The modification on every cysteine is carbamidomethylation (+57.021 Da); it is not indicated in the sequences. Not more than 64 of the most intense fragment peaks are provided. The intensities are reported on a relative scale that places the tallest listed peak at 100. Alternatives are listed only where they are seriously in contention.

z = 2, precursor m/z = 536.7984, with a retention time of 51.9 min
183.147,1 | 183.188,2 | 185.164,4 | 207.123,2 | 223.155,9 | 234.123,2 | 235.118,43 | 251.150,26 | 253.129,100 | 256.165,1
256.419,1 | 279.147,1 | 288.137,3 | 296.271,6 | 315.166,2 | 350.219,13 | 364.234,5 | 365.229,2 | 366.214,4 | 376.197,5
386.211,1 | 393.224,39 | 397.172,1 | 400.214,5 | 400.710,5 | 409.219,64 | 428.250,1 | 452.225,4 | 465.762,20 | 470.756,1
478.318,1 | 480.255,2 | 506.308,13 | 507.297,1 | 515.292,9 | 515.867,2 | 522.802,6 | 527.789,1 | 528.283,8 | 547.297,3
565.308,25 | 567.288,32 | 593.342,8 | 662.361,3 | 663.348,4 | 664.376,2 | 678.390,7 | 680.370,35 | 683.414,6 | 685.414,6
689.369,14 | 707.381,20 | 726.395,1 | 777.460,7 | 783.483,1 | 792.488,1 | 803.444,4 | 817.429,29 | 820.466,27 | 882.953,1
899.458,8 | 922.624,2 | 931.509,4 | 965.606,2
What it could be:
- (carb)-VIHLSNLPH (prob. 99%)
Modified residues: carbamylation on the N-terminus
Formula: C48H77N15O13
Mass error: -0.3 ppm
Backbone bonds with an ion: 7 of 8
Source protein: Matrin-3 (MATR3, P43243)
Position in protein: 497-505
Residues the ladder does not order: P8-H9
Fragment assignments:
253.13 → y2
366.21 → y3
480.26 → y4
567.29 → y5
680.37 → y6
817.43 → y7
409.22 → y7 2+
465.76 → y8 2+
256.17 → b2
393.22 → b3
506.31 → b4
593.34 → b5
707.38 → b6
820.47 → b7
235.12 → y2-H2O
662.36 → y6-H2O
663.35 → y6-NH3
400.21 → y7-H2O 2+
689.37 → b6-H2O
803.44 → b7-NH3
365.23 → a3
527.79 → p-H2O 2+
528.28 → p-NH3 2+
223.16 → internal-IH-CO
251.15 → internal-IH
315.17 → internal-LSN
364.23 → internal-IHL
428.25 → internal-LSNL
452.23 → internal-HLSN

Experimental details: Sample origin: Homo sapiens. Recorded for this sample: strain: BT-474; material: cultured breast cancer cells; extract: full proteome, hydrophilic strong anion exchange fractionation; fraction: 6. Peptides were fragmented with HCD.